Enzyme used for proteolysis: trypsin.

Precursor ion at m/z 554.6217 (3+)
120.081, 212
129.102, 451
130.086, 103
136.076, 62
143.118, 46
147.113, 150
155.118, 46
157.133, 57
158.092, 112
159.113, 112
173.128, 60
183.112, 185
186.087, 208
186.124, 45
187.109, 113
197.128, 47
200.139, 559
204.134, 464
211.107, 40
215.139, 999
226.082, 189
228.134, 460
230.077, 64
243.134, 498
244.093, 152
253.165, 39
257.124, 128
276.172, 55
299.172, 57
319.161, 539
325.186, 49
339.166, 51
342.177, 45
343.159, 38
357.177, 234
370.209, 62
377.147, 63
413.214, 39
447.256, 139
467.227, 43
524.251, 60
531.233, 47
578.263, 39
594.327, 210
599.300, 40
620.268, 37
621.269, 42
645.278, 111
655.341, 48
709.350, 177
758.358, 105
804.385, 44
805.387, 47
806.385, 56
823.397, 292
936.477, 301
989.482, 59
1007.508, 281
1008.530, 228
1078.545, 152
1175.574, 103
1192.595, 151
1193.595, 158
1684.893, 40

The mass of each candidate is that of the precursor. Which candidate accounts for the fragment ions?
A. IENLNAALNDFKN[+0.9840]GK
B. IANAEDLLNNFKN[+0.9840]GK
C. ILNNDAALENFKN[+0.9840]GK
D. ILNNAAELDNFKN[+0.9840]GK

A
Matching b and y ions: 14 for A, 7 for B, 5 for C and 7 for D.

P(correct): 99%
Explained peaks:
120.081  F immonium
129.102  y1-H2O
130.086  y1-NH3
147.113  y1
158.092  int. NA-CO
186.087  int. NA
186.124  y2-H2O
187.109  y2-NH3
200.139  int. NL-CO
204.134  y2
215.139  a2
226.082  int. EN-H2O
228.134  int. NL
230.077  int. ND
243.134  b2
244.093  int. EN
257.124  int. NAA
276.172  int. FK
299.172  int. LNA
319.161  y3
339.166  b3-H2O
342.177  int. NLN
343.159  int. LND
357.177  b3
370.209  int. LNAA
377.147  int. NDF
413.214  int. NLNA
447.256  y4
594.327  y5
655.341  b6
709.350  y6
805.387  y7-H2O
823.397  y7
936.477  y8
1007.508  y9
1078.545  y10
1175.574  y11-NH3
1192.595  y11
1193.595  y11 13C